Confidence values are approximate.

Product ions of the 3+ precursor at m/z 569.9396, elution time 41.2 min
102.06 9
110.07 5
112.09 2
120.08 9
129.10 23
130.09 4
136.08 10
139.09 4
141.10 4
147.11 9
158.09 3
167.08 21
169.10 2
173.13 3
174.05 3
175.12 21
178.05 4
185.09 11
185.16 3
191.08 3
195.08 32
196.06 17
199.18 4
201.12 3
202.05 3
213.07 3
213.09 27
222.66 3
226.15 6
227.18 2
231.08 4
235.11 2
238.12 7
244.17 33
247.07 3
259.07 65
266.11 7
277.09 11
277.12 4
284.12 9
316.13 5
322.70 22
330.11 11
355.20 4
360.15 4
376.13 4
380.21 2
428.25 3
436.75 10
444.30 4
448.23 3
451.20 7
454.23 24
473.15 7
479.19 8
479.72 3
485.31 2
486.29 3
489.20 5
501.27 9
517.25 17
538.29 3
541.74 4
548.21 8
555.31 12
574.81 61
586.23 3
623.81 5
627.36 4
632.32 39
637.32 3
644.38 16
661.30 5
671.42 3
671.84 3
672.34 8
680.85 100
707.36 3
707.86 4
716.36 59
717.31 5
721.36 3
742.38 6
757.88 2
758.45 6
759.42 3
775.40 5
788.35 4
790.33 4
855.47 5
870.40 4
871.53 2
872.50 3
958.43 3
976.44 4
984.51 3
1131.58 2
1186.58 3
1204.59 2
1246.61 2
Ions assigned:
| m/z | ion |
|---|---|
| 102.06 | a1 |
| 112.09 | Imm-R-NH3 |
| 120.08 | Imm-F |
| 141.10 | int(AP-CO) |
| 158.09 | y1-NH3 |
| 169.10 | int(AP) |
| 175.12 | y1 |
| 213.09 | b2-CH4SO |
| 222.66 | y3++ |
| 259.07 | b2-H2O |
| 277.09 | b2 |
| 277.12 | int(FE) |
| 284.12 | b3-CH4SO |
| 322.70 | y5++ |
| 330.11 | b3-H2O |
| 360.15 | int(PDF) |
| 380.21 | y6++ |
| 436.75 | y7++ |
| 444.30 | y3 |
| 454.23 | y11+++ |
| 489.20 | int(PDFE) |
| 501.27 | y8++ |
| 574.81 | y9++ |
| 623.81 | y10-NH3++ |
| 627.36 | y5-NH3 |
| 632.32 | y10++ |
| 644.38 | y5 |
| 671.84 | y11-H2O++ |
| 672.34 | y11-NH3++ |
| 680.85 | y11++ |
| 707.36 | y12-H2O++ |
| 707.86 | y12-NH3++ |
| 716.36 | y12++ |
| 717.31 | int(PDFELD) |
| 742.38 | y6-NH3 |
| 759.42 | y6 |
| 855.47 | y7-NH3 |
| 872.50 | y7 |
| 984.51 | y8-NH3 |
| 1131.58 | y9-NH3 |
| 1246.61 | y10-NH3 |
Proposed sequence: EM(+15.99)APDFELDAELRR
Probability correct: 99%
Calculated monoisotopic mass: 1706.7934 Da
Bonds covered: 10 of 13
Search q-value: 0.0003
Source protein: Titin (TTN, Q8WZ42)
Position in protein: 21698-21711
Species: Homo sapiens
Measured neutral mass: 1706.797 Da

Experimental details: The sample was prepared from Homo sapiens. Conditions of this sample: material: right atrium biopsy; clinical group: mitral valve regurgitation; fraction: 10. The protein sample was treated with trypsin for digestion. Mass spectrometer Q Exactive, fragmentation HCD.